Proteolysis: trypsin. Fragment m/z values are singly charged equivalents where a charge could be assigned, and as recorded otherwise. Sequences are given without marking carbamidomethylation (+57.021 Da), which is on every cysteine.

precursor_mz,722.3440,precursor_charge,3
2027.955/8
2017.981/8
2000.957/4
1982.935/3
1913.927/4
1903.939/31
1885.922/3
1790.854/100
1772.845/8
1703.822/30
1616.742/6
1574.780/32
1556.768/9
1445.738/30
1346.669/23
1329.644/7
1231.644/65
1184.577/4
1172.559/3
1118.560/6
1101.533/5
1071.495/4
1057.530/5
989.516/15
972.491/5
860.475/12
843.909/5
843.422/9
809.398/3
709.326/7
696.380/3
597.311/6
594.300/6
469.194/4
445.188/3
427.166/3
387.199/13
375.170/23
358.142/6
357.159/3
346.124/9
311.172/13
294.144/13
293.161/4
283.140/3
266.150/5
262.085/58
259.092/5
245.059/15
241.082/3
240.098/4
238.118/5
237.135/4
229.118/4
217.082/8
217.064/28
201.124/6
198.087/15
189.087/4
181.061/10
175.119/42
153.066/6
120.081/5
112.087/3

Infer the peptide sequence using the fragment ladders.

The precursor's neutral mass is 2164.010 Da, given m/z 722.3440 and charge 3+.

y series, C-terminal end first, starting from the mass of water plus a proton (19.018):
y1 175.119: +156.101 = R
y3 387.199: +212.080 = a gap that fits D + P (order open)
y? 860.475: +473.276 = a gap, left open
y? 989.516: +129.041 = E
y? 1118.560: +129.044 = E
y? 1231.644: +113.084 = L/I
y? 1346.669: +115.025 = D
y? 1445.738: +99.069 = V
y? 1574.780: +129.042 = E
y? 1703.822: +129.042 = E
y? 1790.854: +87.032 = S
y? 1903.939: +113.085 = L/I
y? 2017.981: +114.042 = N
Subtract the last y ion from the whole peptide (MH+): 147.04 = M(+15.99)

b series, N-terminal end first, starting from the mass of a proton (1.007):
b2 262.085: +261.078 = a gap that fits C(+57.02) + T, or M(+15.99) + N (order open)
b3 375.170: +113.085 = L/I

These steps get as far as M(ox)NLSEEVDLEE{473.276}{212.080}R, leaving the gaps open. Each L may be isoleucine.

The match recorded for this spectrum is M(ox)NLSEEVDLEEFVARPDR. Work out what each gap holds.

473.276 Da is FVAR, whose residues add up to 473.275.
212.080 Da is PD, whose residues add up to 212.080.
The whole peptide comes to 2164.011 Da, against 2164.010 measured.

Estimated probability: 0.99
Matched peaks: 175.119 = y1 | 387.199 = y3 | 860.475 = y7 | 989.516 = y8 | 1118.560 = y9 | 1231.644 = y10 | 1346.669 = y11 | 1445.738 = y12 | 1574.780 = y13 | 1703.822 = y14 | 1790.854 = y15 | 1903.939 = y16 | 2017.981 = y17 | 262.085 = b2 | 375.170 = b3 | 597.311 = y5-NH3 | 696.380 = y6-NH3 | 972.491 = y8-NH3 | 1101.533 = y9-NH3 | 1329.644 = y11-NH3 | 1556.768 = y13-H2O | 843.909 = y14-NH3++ | 1772.845 = y15-H2O | 1885.922 = y16-H2O | 2000.957 = y17-NH3 | 198.087 = b2-CH4SO | 245.059 = b2-NH3 | 311.172 = b3-CH4SO | 357.159 = b3-H2O | 358.142 = b3-NH3 | 189.087 = int(SE-CO) | 201.124 = int(LS) | 217.082 = int(SE) | 229.118 = int(EV) | 241.082 = int(EE-H2O) | 259.092 = int(EE) | 346.124 = int(SEE) | 112.087 = immonium R-NH3 | 120.081 = immonium F